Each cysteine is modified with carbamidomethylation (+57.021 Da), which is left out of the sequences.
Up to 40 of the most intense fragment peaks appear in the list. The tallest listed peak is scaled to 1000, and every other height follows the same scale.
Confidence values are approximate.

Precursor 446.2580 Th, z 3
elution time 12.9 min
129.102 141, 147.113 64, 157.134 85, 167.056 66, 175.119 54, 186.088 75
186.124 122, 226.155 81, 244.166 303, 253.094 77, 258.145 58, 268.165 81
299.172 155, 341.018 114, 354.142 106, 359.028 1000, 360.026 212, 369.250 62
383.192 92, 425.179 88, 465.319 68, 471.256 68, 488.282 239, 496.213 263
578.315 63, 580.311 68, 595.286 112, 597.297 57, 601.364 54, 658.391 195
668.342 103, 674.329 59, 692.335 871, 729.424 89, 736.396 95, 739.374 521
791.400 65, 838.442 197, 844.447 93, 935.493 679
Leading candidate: PKPAVDAGINVQK
Confidence: fairly high, 90%
Theoretical neutral mass: 1335.7510 Da | Mass error: +0.8 ppm | Backbone bonds with an ion: 7 of 12 | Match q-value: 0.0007 | Order not shown by the fragments: P1-K2, P3-V5, N10-Q12
Fragment matches:
488.282 → y4+
658.391 → y6+
129.102 → y1-H2O+
736.396 → b8+
844.447 → y8+
729.424 → y7+
226.155 → b2+
471.256 → y4-NH3+
147.113 → y1+
258.145 → y2-NH3+
601.364 → y5+

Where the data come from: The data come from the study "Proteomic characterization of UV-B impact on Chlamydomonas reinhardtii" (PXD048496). The sample derives from Chlamydomonas reinhardtii. Experimental condition: material: cells, membrane-enriched pellet; treatment: control (UV-B blocked); time: 16 h; medium: High Salt Medium. Digestion protease: trypsin. Acquisition was done on Q Exactive HF.